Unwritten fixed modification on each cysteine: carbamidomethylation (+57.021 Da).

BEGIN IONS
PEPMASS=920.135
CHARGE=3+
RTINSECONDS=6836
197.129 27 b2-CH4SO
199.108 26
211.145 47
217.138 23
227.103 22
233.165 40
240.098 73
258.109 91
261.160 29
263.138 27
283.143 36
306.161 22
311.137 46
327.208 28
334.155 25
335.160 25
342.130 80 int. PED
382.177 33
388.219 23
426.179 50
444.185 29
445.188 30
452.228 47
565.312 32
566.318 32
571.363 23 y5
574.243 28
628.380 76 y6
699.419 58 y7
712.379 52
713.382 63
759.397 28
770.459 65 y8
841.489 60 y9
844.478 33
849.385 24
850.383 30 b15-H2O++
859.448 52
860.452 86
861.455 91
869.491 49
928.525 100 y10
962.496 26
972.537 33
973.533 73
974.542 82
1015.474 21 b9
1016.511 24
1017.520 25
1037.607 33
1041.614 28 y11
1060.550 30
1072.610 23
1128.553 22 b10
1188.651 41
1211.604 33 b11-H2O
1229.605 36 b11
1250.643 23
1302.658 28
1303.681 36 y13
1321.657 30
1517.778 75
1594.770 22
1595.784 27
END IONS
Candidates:
- LM[Oxidation]DQHFGLGLTPEDFLSAAAGPLVSR	0.90
Modifications: oxidation on M2
Calculated monoisotopic mass: 2757.3796 Da
Bond coverage: 11 of 25
Residues whose order the peaks leave open: L1-G9, P12-E13, D14-F15, P22-R26

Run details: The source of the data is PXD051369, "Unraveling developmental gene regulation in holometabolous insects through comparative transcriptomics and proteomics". The sample was obtained from Bombyx mori. Sample details: material: whole animal; time: egg, freshly laid (white); stage: egg. The proteins had been digested by trypsin. Acquired on Orbitrap Exploris 480 with HCD.